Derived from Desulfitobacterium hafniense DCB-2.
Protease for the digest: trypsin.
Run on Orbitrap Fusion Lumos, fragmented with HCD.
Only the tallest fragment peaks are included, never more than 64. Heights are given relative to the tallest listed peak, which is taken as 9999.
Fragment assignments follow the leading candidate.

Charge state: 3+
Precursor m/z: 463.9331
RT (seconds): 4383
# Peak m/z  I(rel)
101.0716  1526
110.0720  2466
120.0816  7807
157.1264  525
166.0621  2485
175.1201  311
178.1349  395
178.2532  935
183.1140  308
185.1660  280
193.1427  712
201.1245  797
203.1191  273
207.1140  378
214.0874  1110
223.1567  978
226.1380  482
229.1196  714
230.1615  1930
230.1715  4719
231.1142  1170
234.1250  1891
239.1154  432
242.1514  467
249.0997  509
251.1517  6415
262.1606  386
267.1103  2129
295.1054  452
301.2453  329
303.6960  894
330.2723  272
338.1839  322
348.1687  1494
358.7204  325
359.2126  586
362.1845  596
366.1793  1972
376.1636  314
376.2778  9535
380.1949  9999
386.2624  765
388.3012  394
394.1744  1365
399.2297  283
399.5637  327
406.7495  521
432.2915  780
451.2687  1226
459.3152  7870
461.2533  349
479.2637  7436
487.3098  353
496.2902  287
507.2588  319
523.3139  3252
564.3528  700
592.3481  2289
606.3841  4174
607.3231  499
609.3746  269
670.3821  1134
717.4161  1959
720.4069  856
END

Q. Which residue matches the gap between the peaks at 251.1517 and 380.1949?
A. The observed gap, 129.0432, agrees with the residue mass of glutamate (E), 129.0426.

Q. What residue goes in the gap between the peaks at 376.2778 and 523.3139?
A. Peak-to-peak difference 147.0361; matches methionine (M) with oxidation, residue mass 147.0354.

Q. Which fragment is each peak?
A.
imm(Q): 101.0716
imm(H): 110.0720
imm(F): 120.0816
EV-CO internal: 201.1245
a2: 223.1567
EV internal: 229.1196
y2-CH4SO²⁺: 230.1615
cleaved tag: 230.1715
HE-CO internal: 239.1154
LQ internal: 242.1514
HE-H2O internal: 249.0997
b2: 251.1517
y2²⁺: 262.1606
HE internal: 267.1103
HEV-H2O internal: 348.1687
b3-H2O: 362.1845
HEV internal: 366.1793
y1: 376.2778
b3: 380.1949
a4: 451.2687
y2-CH4SO: 459.3152
b4-H2O: 461.2533
b4: 479.2637
y2: 523.3139
a5: 564.3528
b5: 592.3481
y3-CH4SO: 606.3841
y3: 670.3821
b6: 720.4069

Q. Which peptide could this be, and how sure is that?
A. IHEVLQFM[+15.9949]K[+229.1629] [99%]

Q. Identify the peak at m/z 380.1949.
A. The ion observed at m/z 380.1949 is b3. It represents the first 3 residues (IHE), charge 1+.

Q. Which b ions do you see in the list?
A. b2, b3, b4, b5 and b6.